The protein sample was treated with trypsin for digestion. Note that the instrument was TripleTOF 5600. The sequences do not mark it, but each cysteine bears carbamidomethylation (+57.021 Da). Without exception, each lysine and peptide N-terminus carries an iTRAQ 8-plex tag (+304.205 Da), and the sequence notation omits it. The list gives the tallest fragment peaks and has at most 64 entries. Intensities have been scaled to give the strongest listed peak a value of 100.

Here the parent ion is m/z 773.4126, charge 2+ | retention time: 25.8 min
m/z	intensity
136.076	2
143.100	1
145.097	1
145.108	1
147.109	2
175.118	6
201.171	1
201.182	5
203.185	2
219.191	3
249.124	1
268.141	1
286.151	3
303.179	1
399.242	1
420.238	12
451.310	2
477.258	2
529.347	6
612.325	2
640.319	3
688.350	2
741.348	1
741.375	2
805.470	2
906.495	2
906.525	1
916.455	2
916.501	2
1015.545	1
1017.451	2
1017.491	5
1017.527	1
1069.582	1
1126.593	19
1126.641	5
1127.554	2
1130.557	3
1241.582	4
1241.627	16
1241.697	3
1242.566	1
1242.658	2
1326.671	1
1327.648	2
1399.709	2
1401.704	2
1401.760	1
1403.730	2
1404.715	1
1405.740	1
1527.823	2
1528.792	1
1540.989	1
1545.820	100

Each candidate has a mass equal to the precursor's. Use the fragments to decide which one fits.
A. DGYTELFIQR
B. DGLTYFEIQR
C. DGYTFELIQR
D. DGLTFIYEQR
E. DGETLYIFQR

C = DGYTFELIQR. b and y ion matches: 11 for A, 7 for B, 13 for C, 6 for D and 6 for E.

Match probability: 0.99
Fragment annotation: precursor (1545.820), y9 (1126.593), b1 (420.238), y1 (175.118), y4 (529.347), b6 (1017.491), b3 (640.319), b7 (1130.557), y2-NH3 (286.151), y7 (906.495), b4 (741.375), imm Y (136.076), b2 (477.258), a3 (612.325), y6 (805.470), y2 (303.179), y8 (1069.582), y3-NH3 (399.242)